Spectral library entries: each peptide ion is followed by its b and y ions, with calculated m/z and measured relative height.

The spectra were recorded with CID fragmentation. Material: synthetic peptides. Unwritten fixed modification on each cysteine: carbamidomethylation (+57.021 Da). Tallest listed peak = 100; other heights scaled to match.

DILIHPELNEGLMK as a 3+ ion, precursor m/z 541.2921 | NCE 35
229.118;7% "b2",
342.202;2% "b3",
515.766;1% "y9++",
584.295;3% "y10++",
640.837;13% "y11++",
697.379;100% "y12++",
1030.524;1% "y9"

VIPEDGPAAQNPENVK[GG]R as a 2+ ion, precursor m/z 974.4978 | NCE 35
417.257;1% "y2",
630.368;2% "y4",
697.860;7% "y12++",
755.374;2% "y13++",
850.430;2% "b9",
856.464;7% "y6",
868.422;100% "y15++",
924.964;1% "y16++",
1092.532;2% "b11",
1098.565;3% "y8",
1169.602;2% "y9",
1337.692;2% "y11",
1394.714;5% "y12"

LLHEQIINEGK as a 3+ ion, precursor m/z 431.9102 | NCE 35
147.113;1% "y1",
204.134;14% "y2",
224.114;2% "y4++",
227.175;4% "b2",
280.656;21% "y5++",
311.171;10% "b5++",
333.177;6% "y3",
337.198;6% "y6++",
364.234;5% "b3",
367.713;34% "b6++",
401.227;2% "y7++",
424.255;20% "b7++",
447.220;100% "y4",
465.748;2% "y8++",
481.277;4% "b8++",
493.277;2% "b4",
534.278;13% "y9++",
545.798;12% "b9++",
560.304;86% "y5",
574.309;3% "b10++",
590.820;29% "y10++",
621.336;35% "b5",
673.388;10% "y6",
734.420;49% "b6",
847.504;3% "b7"

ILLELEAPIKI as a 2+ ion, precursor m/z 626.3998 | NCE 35
227.175;34% "b2",
260.197;31% "y2",
340.259;18% "b3",
373.281;2% "y3",
392.252;1% "y7++",
469.302;29% "b4",
470.334;93% "y4",
513.316;37% "y9++",
541.371;60% "y5",
560.852;18% "b10++",
569.858;4% "y10++",
582.386;31% "b5",
670.413;52% "y6",
711.429;53% "b6",
782.466;71% "b7",
783.497;65% "y7",
879.519;9% "b8",
912.540;45% "y8",
992.603;100% "b9",
1025.624;96% "y9",
1120.698;24% "b10",
1138.708;5% "y10"

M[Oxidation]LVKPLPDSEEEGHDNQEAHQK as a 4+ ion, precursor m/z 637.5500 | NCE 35
244.649;3% "b4++",
261.127;10% "b2",
275.171;3% "y2",
306.659;1% "y5++",
349.717;4% "b6++",
360.195;10% "b3",
369.504;1% "y9+++",
388.511;1% "y10+++",
398.243;6% "b7++",
412.230;3% "y3",
427.709;4% "y7++",
431.525;1% "y11+++",
455.757;10% "b8++",
474.540;1% "y12+++",
483.267;9% "y4",
485.223;3% "y8++",
499.273;4% "b9++",
517.554;3% "y13+++",
546.564;16% "y14+++",
553.752;6% "y9++",
563.794;6% "b10++",
565.263;4% "b15+++",
582.263;26% "y10++",
584.907;6% "y15+++",
585.343;6% "b5",
603.277;6% "b16+++",
612.310;11% "y5",
617.258;100% "y16+++",
628.316;47% "b11++",
646.784;9% "y11++",
687.303;13% "y18+++",
688.977;1% "b18+++",
692.837;3% "b12++",
698.427;36% "b6",
711.306;30% "y12++",
712.656;11% "b19+++",
721.348;3% "b13++",
730.002;24% "y19+++",
740.369;3% "y6",
758.343;9% "b20+++",
763.024;29% "y20+++",
775.827;16% "y13++",
789.877;1% "b14++",
795.480;4% "b7",
801.029;19% "b21+++",
819.343;34% "y14++",
847.391;3% "b15++",
854.411;4% "y7",
876.856;30% "y15++",
904.412;1% "b16++",
910.507;7% "b8",
925.383;33% "y16++",
968.441;1% "b17++",
969.438;4% "y8",
997.539;1% "b9",
1030.451;27% "y18++",
1032.963;3% "b18++"